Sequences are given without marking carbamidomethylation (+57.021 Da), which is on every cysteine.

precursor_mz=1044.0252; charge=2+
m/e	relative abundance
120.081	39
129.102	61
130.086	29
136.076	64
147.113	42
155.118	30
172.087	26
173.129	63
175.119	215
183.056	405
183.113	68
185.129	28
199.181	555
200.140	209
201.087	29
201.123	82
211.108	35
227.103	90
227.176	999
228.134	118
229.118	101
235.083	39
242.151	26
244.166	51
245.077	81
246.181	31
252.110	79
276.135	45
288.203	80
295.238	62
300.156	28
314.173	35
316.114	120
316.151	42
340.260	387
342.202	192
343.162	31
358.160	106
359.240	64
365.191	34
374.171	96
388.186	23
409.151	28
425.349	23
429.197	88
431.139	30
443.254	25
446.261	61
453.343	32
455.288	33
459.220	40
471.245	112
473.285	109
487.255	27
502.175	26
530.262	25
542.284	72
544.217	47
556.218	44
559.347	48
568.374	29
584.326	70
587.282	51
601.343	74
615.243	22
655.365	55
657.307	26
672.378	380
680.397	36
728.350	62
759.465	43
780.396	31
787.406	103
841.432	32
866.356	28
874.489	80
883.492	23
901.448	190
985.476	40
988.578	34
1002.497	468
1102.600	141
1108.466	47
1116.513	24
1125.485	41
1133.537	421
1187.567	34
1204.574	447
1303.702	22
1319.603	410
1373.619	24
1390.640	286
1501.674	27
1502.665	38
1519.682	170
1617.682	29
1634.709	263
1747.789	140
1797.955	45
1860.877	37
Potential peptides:
1. LIILDEADAMTNDAQNALR (confidence 99%)
Chemical formula: C87H147N25O32S; Theoretical neutral mass: 2086.0365 Da; Share of listed intensity explained: 68%; Bonds covered: 17 of 18; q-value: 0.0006; Measured neutral mass: 2086.036 Da; Order not fixed by the main ion series: none
What each peak is: [(175.119, "y1"), (288.203, "y2"), (359.240, "y3"), (473.285, "y4"), (601.343, "y5"), (672.378, "y6"), (787.406, "y7"), (901.448, "y8"), (1002.497, "y9"), (1133.537, "y10"), (1204.574, "y11"), (1319.603, "y12"), (1390.640, "y13"), (1519.682, "y14"), (1634.709, "y15"), (1747.789, "y16"), (1860.877, "y17"), (227.176, "b2"), (340.260, "b3"), (453.343, "b4"), (568.374, "b5"), (985.476, "y9-NH3"), (1116.513, "y10-NH3"), (1373.619, "y13-NH3"), (1501.674, "y14-H2O"), (1502.665, "y14-NH3"), (1617.682, "y15-NH3"), (199.181, "a2"), (425.349, "a4"), (185.129, "int(AL)"), (201.087, "int(EA)"), (201.123, "int(LD-CO)"), (229.118, "int(LD)"), (245.077, "int(DE)"), (316.114, "int(DEA)"), (342.202, "int(ILD)"), (358.160, "int(LDE)"), (429.197, "int(LDEA)"), (431.139, "int(DEAD)"), (455.288, "int(IILD)"), (471.245, "int(ILDE)")]

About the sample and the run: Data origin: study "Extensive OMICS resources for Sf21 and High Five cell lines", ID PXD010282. Organisms in this study: Spodoptera frugiperda and Trichoplusia ni. Experimental condition: strain: Sf21; material: cells; extract: tryptic peptides, high pH reversed-phase prefractionated; method: MaxQuant Andromeda peak list, HCD FTMS. Digestion of the proteins employed trypsin. Fragments with a clear isotope pattern were recalculated as singly charged ions.